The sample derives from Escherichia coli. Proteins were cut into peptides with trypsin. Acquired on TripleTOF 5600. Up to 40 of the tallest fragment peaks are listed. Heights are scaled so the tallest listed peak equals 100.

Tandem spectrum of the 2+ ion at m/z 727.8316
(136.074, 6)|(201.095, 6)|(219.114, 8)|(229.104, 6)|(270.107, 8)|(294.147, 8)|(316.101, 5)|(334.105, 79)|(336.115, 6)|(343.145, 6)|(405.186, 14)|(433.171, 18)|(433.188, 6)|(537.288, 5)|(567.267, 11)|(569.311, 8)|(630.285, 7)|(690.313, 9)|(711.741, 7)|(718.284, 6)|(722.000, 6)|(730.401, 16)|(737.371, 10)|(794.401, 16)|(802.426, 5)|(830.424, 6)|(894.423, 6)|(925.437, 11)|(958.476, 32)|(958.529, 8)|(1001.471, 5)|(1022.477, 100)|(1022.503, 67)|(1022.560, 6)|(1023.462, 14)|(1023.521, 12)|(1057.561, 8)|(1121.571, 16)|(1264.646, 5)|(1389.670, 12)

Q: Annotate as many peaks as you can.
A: y2 (294.147), y4 (567.267), y6 (737.371), y7 (794.401), y8 (925.437), y9 (1022.477), y10 (1121.571), b3 (334.105), b4 (433.171), b7 (718.284), b10 (1001.471), y9-CH4SO (958.476), b3-CH4SO (270.107), b3-H2O (316.101), int(PMGG) (343.145), int(PMGGLL) (569.311)

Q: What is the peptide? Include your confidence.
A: DAM[Oxidation]VPMGGLLC[Carbamidomethyl]M[Oxidation]K 99%

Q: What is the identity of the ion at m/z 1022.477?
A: That peak, m/z 1022.477, is y9: the last 9 residues (PMGGLLCMK), charge 1+.

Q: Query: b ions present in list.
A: b3, b4, b7 and b10.

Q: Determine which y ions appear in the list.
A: y2, y4, y6, y7, y8, y9 and y10.